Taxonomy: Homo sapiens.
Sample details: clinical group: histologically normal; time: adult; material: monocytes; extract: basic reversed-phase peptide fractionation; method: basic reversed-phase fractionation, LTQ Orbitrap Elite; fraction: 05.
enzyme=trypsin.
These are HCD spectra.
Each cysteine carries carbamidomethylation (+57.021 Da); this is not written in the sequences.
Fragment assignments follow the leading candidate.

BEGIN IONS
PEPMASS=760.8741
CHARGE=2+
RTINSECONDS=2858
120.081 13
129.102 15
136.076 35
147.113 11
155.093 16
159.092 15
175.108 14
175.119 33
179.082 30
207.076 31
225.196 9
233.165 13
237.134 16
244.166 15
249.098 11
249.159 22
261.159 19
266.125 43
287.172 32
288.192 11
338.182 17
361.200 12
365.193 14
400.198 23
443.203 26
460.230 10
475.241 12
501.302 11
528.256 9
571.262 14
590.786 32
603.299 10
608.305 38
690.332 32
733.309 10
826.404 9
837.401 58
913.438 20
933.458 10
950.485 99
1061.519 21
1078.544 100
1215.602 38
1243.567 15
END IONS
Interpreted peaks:
175.119: y1 +R
338.182: y2 +Y
475.241: y3 +H
603.299: y4 +Q
690.332: y5 +S
837.401: y6 +F
950.485: y7 +L
1078.544: y8 +Q
1215.602: y9 +H
608.305: y9++
207.076: b1 +[Carbamyl]-Y
443.203: b3 +VH
571.262: b4 +Q
933.458: y7-NH3
1061.519: y8-NH3
179.082: a1
233.165: int(LF-CO)
237.134: int(VH)
261.159: int(LF)
266.125: int(HQ)
365.193: int(VHQ)
120.081: imm F
136.076: imm Y
Candidates, best first:
#1 [Carbamyl]-YVHQLFSQHYR | near certain, 99%
Error: +1.1 ppm; Explained intensity: 69%; Backbone bonds with an ion: 10 of 10; From protein: Ras-related protein Rab-32 (RAB32, Q13637); Residues: 45-55; Protein's organism: Homo sapiens